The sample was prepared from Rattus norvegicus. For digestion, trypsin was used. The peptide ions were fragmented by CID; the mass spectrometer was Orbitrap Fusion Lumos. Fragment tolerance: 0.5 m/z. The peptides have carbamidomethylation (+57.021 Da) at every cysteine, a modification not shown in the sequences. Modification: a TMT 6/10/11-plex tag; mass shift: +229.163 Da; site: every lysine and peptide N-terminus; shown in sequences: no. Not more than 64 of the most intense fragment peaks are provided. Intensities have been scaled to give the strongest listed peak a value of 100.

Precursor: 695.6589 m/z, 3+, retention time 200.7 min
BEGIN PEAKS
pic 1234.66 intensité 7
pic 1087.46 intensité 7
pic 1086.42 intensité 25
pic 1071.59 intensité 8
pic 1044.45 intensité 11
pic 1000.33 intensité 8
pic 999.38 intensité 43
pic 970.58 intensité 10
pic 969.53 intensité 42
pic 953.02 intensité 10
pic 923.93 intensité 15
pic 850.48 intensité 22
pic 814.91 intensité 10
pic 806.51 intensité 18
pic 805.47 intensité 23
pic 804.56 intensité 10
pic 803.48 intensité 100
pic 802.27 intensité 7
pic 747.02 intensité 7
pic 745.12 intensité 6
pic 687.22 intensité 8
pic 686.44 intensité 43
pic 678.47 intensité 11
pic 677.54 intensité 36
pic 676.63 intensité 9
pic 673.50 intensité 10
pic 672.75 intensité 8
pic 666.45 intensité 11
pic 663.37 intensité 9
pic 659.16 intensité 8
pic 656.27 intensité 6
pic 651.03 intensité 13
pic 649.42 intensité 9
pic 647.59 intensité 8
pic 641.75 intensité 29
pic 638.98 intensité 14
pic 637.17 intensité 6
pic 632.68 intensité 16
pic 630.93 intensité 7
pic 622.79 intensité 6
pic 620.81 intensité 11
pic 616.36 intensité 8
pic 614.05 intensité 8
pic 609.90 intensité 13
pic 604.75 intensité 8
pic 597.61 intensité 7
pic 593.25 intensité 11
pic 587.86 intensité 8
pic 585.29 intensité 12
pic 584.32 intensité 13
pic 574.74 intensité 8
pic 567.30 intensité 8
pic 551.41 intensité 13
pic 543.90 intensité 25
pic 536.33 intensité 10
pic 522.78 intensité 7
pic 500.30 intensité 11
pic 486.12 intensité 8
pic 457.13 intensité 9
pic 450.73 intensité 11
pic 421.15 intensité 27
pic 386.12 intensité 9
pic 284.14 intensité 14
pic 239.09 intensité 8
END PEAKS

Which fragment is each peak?
239.09 [y2 +GY] | 386.12 [y3 +M(+15.99)] | 457.13 [y4 +A] | 585.29 [y5 +Q] | 999.38 [y9] | 1086.42 [y10 +S] | 593.25 [b3 +SFE] | 803.48 [b5 +PL] | 543.90 [b8++ +PVS] | 814.91 [b13++] | 850.48 [b14++ +A] | 923.93 [b15++ +M(+15.99)] | 567.30 [y5-H2O] | 804.56 [b5 M+1] | 1000.33 [y9 M+1] | 1087.46 [y10 M+1]

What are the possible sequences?
#1 SFEPLPVSPSDDQAM(+15.99)GY | 0.99